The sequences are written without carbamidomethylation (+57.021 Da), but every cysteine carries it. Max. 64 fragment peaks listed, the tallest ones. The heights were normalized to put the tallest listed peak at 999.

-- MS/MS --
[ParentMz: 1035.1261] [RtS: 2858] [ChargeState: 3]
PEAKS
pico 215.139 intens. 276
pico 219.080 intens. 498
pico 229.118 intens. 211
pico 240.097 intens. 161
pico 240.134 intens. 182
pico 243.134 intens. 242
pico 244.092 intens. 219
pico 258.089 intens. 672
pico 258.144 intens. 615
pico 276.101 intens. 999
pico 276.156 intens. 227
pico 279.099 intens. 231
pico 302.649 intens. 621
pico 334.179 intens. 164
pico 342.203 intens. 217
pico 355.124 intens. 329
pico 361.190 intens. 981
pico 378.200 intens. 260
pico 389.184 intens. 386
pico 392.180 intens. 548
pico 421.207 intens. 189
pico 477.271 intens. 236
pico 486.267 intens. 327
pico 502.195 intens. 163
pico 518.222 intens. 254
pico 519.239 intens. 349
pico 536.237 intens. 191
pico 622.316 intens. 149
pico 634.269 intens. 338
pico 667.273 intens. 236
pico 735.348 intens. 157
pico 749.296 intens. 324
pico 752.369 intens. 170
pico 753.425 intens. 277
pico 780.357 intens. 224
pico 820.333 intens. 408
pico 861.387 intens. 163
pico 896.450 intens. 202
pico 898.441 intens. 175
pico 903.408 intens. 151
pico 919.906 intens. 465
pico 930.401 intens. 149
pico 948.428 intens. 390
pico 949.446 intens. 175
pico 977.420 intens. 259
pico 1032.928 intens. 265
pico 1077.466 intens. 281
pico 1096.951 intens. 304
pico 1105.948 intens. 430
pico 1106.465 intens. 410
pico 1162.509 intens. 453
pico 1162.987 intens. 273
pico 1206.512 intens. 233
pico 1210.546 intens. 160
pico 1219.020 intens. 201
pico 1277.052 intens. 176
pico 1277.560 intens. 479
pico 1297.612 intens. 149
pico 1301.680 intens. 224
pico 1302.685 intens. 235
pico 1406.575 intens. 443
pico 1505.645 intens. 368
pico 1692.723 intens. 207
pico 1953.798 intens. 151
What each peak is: y_2 (276.16), y_4 (519.24), y_5 (634.27), y_6 (749.30), y_7 (820.33), y_8 (948.43), y_9 (1077.47), y_10 (1206.51), y_11 (1277.56), y_12 (1406.58), y_13 (1505.65), y_16++ (919.91), y_17 (1953.80), y_17++ (977.42), y_19++ (1105.95), y_20++ (1162.51), b_2 (219.08), b_3 (276.10), b_4 (389.18), b_6 (667.27), b_7 (780.36), y_2-H2O (258.14), y_8-H2O (930.40), y_18-NH3++ (1032.93), y_19-H2O++ (1096.95), y_21-NH3++ (1210.55), b_3-H2O (258.09), a_4 (361.19), a_7 (752.37), int. IE-CO (215.14), int. DL (229.12), int. IE (243.13), int. QD (244.09), int. YD (279.10), int. GLY (334.18), int. DLI (342.20), int. LYD (392.18), int. SGLY (421.21)
Putative IDs:
  MSGLYDLIEQDFGEVEAEEKADDNEEK: 99%
Intensity explained: 69%
Bond coverage: 19 of 26
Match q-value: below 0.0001
Taxon: Echinococcus multilocularis
Precursor neutral mass: 3102.356 Da
Order not fixed by the main ion series: M1-S2, Y5-D6, E9-Q10, F12-E14, N24-E25, E26-K27

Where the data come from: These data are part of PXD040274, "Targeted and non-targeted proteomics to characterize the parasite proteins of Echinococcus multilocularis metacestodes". Source organism: Echinococcus multilocularis. The study characterises the proteome of in vitro grown Echinococcus multilocularis metacestodes, comparing vesicle tissue, vesicle fluid and conditioned culture medium, plus vesicle fluid from infected mice, and uses targeted proteomics to follow uptake of HA-tagged antigen B subunits. Vesicle tissue lysed in 8 M urea, reduced, alkylated, short SDS-PAGE, lane cut into five slices, in-gel trypsin digestion; nanoLC C18 40-min gradient on Q Exactive, data-dependent top-10 label-free acquisition. Sample details: material: metacestode vesicle tissue; method: nanoLC C18, Q Exactive, data-dependent label-free. Cleavage enzyme: trypsin. Fragmentation technique: HCD.